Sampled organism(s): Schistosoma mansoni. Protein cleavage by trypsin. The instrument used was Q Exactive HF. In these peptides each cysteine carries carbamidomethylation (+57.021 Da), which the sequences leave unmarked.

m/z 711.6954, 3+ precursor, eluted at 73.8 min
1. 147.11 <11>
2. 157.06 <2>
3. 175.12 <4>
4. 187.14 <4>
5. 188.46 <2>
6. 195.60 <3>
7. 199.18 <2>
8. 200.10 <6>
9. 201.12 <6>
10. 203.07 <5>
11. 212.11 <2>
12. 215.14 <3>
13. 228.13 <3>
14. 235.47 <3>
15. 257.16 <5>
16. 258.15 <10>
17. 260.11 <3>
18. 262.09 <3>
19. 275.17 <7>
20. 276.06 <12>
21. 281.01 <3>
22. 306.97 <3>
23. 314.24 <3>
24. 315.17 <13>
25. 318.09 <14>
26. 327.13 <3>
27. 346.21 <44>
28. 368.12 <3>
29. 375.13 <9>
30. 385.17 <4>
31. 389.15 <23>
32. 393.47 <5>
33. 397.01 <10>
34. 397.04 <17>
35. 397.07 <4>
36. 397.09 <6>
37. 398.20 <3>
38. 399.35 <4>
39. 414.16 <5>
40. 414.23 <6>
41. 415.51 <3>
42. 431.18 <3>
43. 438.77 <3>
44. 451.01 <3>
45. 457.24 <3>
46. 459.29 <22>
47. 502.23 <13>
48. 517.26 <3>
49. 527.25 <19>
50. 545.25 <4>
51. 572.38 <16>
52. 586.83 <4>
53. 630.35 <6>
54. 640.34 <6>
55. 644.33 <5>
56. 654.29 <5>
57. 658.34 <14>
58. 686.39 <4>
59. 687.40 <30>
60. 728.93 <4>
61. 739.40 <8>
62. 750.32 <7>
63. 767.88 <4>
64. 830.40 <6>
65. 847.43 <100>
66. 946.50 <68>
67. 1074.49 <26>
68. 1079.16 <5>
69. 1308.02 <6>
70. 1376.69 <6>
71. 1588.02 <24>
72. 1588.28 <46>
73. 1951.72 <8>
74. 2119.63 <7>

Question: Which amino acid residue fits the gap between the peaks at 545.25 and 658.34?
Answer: The separation is 113.09, consistent with leucine or isoleucine (L/I) at residue mass 113.08.

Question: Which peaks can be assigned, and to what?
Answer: y1 = 147.11, a2 = 187.14, int. AQ = 200.10, int. SD = 203.07, b2 = 215.14, int. GGL = 228.13, y2-H2O = 257.16, y2-NH3 = 258.15, int. VC = 260.11, y2 = 275.17, int. CD = 276.06, int. SGGL = 315.17, int. SDD = 318.09, y3 = 346.21, int. VCD = 375.13, int. CDL = 389.15, int. SDDI = 431.18, y4 = 459.29, int. CDLI = 502.23, a6 = 517.26, b6-H2O = 527.25, b6 = 545.25, y5 = 572.38, a7 = 630.35, b7 = 658.34, y6 = 687.40, b8-H2O = 739.40, y7-NH3 = 830.40, y7 = 847.43, y8 = 946.50, b11 = 1074.49

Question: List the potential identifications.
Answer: {"ITESGGLVSDDIVCDLIAQK": 0.99}

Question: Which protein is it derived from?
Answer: Adenylate kinase 2 (Smp_061940, A0A3Q0KGQ7), residues 71 to 90.

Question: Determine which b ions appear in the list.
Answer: b2, b6, b7 and b11.

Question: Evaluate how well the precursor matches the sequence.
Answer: A theoretical m/z of 711.6963 puts the error at -1.3 ppm.